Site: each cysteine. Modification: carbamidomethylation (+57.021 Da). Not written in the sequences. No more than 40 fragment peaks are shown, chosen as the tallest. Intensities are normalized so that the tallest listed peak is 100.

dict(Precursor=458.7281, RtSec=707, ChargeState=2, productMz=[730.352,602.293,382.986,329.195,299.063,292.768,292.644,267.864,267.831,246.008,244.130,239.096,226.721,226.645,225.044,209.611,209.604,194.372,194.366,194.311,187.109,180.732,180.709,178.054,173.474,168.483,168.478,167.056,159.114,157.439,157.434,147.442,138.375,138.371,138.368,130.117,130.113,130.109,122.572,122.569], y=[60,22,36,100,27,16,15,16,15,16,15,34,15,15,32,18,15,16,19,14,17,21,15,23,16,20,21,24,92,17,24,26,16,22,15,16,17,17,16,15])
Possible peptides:
1) SVGAGTDPGR (55%)
2) something else (45%)
Neutral mass: 915.442 Da
Interpreted peaks:
y3 329.195
y6 602.293
y8 730.352
b2 187.109
b3 244.130
y6-H2O^2 292.644
a2 159.114

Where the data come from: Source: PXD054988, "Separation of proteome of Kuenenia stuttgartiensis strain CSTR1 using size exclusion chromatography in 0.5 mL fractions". The origin of the sample is Candidatus Kuenenia stuttgartensis. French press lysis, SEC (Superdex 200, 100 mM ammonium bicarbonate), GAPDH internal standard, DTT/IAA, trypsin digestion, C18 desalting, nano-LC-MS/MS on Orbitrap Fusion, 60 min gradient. Conditions of this sample: run type: fraction series; strain: CSTR1; material: cell extract; extract: size exclusion fraction F4 (0.5 mL); fraction: F4. Proteolysis was carried out with trypsin. The mass spectrometer used was Orbitrap Fusion, with HCD as the fragmentation method.